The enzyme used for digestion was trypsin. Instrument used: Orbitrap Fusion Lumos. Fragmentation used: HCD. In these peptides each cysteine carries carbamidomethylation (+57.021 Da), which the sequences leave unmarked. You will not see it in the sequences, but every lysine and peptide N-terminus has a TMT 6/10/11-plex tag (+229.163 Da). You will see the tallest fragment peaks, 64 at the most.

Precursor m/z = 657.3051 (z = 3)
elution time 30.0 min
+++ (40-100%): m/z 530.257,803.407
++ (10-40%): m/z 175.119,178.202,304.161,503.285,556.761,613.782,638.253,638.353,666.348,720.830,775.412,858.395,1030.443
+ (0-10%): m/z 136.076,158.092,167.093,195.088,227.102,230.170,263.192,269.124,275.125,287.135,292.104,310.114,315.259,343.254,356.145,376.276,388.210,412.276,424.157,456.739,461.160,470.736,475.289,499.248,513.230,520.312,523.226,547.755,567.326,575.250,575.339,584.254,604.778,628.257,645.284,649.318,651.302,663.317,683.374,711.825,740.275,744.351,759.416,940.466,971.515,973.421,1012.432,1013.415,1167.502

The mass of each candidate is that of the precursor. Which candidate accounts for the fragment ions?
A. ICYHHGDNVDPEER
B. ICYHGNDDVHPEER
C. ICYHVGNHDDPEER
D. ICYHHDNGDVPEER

Answer A: ICYHHGDNVDPEER.

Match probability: 0.99
Identified fragments: 530.26 is y4; 803.41 is b4; 666.35 is b3; 775.41 is a4; 1030.44 is y9; 503.29 is b2; 304.16 is y2; 638.35 is a3; 720.83 is b10 2+; 556.76 is b7 2+; 613.78 is b8 2+; 175.12 is y1; 858.40 is y7; 230.17 is intact tag; 513.23 is y4-NH3; 1167.50 is y10; 343.25 is b1; 973.42 is y8; 499.25 is b6 2+; 584.25 is y10 2+; 470.74 is b5 2+; 195.09 is HG internal; 315.26 is a1; 711.83 is b10-H2O 2+; 424.16 is HGDN internal; 310.11 is HGD internal; 645.28 is y5; 628.26 is y5-NH3; 356.15 is PEE internal; 227.10 is PE internal; 475.29 is a2; 663.32 is b9 2+; 136.08 is Imm-Y; 158.09 is y1-NH3; 287.14 is y2-NH3; 1013.42 is y9-NH3; 651.30 is p-H2O 3+; 575.25 is y10-H2O 2+; 940.47 is b5; 744.35 is y6; 275.13 is HH internal; 461.16 is CYH internal; 604.78 is b8-H2O 2+; 547.76 is b7-H2O 2+; 1012.43 is y9-H2O; 167.09 is HG-CO internal